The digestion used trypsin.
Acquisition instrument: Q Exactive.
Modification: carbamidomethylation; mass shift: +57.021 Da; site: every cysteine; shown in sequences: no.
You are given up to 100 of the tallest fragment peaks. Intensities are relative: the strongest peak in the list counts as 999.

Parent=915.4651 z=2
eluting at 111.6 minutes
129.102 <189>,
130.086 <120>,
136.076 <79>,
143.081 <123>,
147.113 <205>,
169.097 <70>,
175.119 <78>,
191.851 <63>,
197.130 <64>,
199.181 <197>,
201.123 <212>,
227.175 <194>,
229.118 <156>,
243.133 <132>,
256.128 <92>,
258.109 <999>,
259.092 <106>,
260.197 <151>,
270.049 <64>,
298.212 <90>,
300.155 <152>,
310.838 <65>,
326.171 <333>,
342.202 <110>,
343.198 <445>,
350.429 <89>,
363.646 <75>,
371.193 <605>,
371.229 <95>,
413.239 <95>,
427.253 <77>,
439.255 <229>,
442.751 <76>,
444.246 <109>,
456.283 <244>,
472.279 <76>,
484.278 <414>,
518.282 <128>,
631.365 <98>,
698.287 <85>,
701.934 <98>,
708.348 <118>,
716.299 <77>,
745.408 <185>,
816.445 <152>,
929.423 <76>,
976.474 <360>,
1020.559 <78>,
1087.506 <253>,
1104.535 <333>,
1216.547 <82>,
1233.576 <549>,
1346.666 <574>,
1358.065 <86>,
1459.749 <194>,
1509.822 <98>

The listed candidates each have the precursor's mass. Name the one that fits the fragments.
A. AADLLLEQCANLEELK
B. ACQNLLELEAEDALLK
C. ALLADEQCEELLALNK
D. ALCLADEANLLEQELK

Choice A (AADLLLEQCANLEELK).

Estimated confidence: confident
Marked peaks: 258.109 (b3) | 371.193 (b4) | 1346.666 (y11) | 1233.576 (y10) | 343.198 (a4) | 484.278 (b5) | 976.474 (y8) | 1104.535 (y9) | 1087.506 (y9-NH3) | 456.283 (a5) | 201.123 (internal DL-CO) | 147.113 (y1) | 199.181 (internal LL-CO) | 227.175 (internal LL) | 1459.749 (y12) | 129.102 (y1-H2O) | 745.408 (y6) | 229.118 (internal DL) | 816.445 (y7) | 300.155 (internal ADL) | 260.197 (y2) | 243.133 (internal LE) | 518.282 (y4) | 143.081 (b2) | 130.086 (y1-NH3) | 342.202 (internal DLL) | 259.092 (internal EE) | 631.365 (y5) | 371.229 (y3-H2O) | 413.239 (internal ADLL) | 1216.547 (y10-NH3)